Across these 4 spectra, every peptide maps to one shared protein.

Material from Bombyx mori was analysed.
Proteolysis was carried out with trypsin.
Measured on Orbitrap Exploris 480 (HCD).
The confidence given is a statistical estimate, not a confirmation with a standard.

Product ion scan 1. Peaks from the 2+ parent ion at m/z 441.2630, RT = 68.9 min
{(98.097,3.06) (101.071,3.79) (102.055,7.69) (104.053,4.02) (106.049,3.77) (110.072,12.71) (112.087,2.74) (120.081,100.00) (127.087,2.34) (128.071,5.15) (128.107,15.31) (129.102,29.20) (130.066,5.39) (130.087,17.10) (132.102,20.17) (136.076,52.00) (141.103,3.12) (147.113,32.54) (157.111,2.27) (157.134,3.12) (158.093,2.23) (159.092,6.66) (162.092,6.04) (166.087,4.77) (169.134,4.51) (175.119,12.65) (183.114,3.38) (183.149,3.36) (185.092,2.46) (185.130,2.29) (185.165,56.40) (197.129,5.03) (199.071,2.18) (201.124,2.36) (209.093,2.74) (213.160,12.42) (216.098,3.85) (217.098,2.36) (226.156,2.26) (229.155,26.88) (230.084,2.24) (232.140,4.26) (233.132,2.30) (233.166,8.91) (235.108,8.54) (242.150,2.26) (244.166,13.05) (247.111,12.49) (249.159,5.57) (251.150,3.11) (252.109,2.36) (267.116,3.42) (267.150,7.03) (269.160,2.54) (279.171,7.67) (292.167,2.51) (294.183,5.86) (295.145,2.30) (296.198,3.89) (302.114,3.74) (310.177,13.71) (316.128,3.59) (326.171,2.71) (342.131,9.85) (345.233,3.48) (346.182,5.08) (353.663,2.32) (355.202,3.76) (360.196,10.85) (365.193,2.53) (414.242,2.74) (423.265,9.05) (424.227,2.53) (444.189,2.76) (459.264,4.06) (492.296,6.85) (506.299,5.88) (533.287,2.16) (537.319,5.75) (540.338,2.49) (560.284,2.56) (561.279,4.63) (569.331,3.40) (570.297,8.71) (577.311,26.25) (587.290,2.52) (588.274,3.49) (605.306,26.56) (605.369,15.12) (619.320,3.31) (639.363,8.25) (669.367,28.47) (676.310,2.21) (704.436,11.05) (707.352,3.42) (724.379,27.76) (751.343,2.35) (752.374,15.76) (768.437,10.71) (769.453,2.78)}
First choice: LVVM[Oxidation]LYK
ID confidence: 99%
Assignments: 147.113: y1; 310.177: y2; 423.265: y3; 570.297: y4; 669.367: y5; 768.437: y6; 213.160: b2; 459.264: b4; 129.102: y1-H2O; 130.087: y1-NH3; 292.167: y2-H2O; 506.299: y4-CH4SO; 605.369: y5-CH4SO; 704.436: y6-CH4SO; 185.165: a2; 346.182: int. VVM[Oxidation]; 360.196: int. VM[Oxidation]L; 104.053: Imm-M; 136.076: Imm-Y

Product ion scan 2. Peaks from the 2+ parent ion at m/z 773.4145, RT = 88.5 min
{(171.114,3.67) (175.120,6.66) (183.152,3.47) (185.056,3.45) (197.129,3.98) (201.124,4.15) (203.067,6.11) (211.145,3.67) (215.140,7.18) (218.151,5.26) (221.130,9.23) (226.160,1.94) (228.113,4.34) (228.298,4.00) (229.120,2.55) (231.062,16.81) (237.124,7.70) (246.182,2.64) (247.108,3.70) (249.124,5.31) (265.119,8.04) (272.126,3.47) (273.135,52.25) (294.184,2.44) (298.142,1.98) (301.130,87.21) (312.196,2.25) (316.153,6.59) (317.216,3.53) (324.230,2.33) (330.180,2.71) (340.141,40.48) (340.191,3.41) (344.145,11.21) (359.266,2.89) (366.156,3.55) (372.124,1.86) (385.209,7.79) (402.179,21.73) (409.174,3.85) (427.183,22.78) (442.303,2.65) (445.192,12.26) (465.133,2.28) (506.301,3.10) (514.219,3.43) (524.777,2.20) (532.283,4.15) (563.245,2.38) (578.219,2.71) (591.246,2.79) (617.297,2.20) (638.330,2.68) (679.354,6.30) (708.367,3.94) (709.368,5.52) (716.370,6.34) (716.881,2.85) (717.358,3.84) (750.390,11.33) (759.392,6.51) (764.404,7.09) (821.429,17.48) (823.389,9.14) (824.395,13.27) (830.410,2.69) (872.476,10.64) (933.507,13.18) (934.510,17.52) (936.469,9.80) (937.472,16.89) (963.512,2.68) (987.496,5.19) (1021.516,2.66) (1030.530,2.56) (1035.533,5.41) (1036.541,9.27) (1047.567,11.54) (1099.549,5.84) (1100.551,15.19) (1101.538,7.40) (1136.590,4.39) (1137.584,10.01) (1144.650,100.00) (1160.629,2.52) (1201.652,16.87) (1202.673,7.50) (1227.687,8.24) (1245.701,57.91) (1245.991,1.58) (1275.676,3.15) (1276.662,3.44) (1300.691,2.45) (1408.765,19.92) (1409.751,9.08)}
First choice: HYTPLLAAFAQSAR
ID confidence: 99%
Assignments: 175.120: y1; 532.283: y5; 679.354: y6; 750.390: y7; 821.429: y8; 934.510: y9; 1144.650: y11; 1245.701: y12; 1408.765: y13; 301.130: b2; 402.179: b3; 1227.687: y12-H2O; 273.135: a2; 764.404: prec-H2O++; 183.152: int. PL-CO; 211.145: int. PL; 237.124: int. YT-CO; 247.108: int. YT-H2O; 265.119: int. YT; 324.230: int. PLL
Probably co-isolated: DDLTYLDSDM[Oxidation]LVK (2+), giving 231.062: b2; 246.182: y2; 344.145: b3; 359.266: y3; 445.192: b4; 506.301: y4; 708.367: y6; 823.389: y7; 936.469: y8

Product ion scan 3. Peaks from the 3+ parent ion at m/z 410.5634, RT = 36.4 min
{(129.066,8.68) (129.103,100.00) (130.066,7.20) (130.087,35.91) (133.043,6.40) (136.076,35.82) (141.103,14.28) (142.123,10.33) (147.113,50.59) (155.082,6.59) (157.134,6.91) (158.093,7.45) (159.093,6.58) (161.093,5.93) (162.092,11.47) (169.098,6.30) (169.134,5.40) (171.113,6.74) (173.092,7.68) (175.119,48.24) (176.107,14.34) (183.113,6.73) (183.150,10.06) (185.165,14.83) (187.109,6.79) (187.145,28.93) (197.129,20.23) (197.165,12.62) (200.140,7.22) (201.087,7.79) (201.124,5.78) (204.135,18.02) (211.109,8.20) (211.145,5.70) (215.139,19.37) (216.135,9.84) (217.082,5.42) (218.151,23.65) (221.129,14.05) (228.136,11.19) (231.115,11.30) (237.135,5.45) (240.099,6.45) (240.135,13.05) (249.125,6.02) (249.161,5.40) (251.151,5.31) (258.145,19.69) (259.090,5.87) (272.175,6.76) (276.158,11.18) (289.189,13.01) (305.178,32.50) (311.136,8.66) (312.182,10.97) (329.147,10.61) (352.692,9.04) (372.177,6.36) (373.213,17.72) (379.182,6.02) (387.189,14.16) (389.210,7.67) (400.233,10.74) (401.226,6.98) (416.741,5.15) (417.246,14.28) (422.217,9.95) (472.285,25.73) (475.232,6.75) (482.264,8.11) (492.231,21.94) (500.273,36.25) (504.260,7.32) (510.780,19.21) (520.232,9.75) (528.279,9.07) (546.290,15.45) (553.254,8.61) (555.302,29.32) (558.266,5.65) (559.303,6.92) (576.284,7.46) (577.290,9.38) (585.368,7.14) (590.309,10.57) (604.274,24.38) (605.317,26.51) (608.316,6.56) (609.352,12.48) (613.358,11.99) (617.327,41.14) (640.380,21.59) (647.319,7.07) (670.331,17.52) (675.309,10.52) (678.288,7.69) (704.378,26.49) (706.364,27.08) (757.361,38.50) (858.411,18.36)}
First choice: KEELIAEQAAK
ID confidence: 99%
Assignments: 147.113: y1; 218.151: y2; 289.189: y3; 417.246: y4; 546.290: y5; 617.327: y6; 258.145: b2; 387.189: b3; 500.273: b4; 613.358: b5; 129.103: y1-H2O; 130.087: y1-NH3; 200.140: y2-H2O; 201.124: y2-NH3; 528.279: y5-H2O; 240.135: b2-H2O; 482.264: b4-H2O; 311.136: int. AEQ-H2O; 329.147: int. AEQ; 372.177: int. EEL
Probably co-isolated: VQFTSDGSVHR (3+), giving 175.119: y1; 228.136: b2; 555.302: y5; 670.331: y6; 757.361: y7; 858.411: y8

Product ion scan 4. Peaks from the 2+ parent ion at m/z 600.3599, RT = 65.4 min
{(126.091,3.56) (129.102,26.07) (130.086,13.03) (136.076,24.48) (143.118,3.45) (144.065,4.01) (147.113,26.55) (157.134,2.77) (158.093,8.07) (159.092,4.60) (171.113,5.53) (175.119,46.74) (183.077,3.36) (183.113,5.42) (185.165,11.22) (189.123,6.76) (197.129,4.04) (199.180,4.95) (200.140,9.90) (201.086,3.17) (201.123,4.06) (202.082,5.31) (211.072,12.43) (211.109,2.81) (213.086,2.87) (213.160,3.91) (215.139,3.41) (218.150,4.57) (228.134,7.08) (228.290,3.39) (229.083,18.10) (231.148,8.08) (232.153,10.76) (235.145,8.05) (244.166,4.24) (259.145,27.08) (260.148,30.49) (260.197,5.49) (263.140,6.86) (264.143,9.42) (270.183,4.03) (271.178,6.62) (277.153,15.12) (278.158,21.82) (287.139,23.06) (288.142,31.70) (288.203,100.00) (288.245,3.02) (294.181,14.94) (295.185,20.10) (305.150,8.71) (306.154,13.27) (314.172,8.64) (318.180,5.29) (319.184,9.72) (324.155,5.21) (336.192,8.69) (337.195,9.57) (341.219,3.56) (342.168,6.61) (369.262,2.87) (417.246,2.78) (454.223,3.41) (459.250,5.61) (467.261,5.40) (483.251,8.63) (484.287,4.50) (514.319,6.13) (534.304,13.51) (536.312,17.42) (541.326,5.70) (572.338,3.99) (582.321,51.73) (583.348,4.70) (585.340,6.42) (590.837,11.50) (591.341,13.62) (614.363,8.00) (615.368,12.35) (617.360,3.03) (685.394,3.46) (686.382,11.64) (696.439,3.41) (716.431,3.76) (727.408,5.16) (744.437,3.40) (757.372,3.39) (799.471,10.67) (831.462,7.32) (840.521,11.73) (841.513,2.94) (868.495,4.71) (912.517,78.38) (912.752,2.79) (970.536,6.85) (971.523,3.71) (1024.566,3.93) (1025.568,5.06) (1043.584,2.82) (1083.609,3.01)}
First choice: VIRDVITDLR
ID confidence: 99%
Assignments: 175.119: y1; 288.203: y2; 617.360: y5; 716.431: y6; 831.462: y7; 213.160: b2; 369.262: b3; 484.287: b4; 583.348: b5; 696.439: b6; 912.517: b8; 158.093: y1-NH3; 271.178: y2-NH3; 970.536: y8-NH3; 1083.609: y9-NH3; 467.261: b4-NH3; 185.165: a2

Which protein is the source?
Eukaryotic initiation factor 5C (778502, A0FDQ2).

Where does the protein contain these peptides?
VIRDVITDLR (271-280), KEELIAEQAAK (310-320), HYTPLLAAFAQSAR (324-337), LVVMLYK (363-369).

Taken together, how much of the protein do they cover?
10% of the protein: 42 of 419 residues.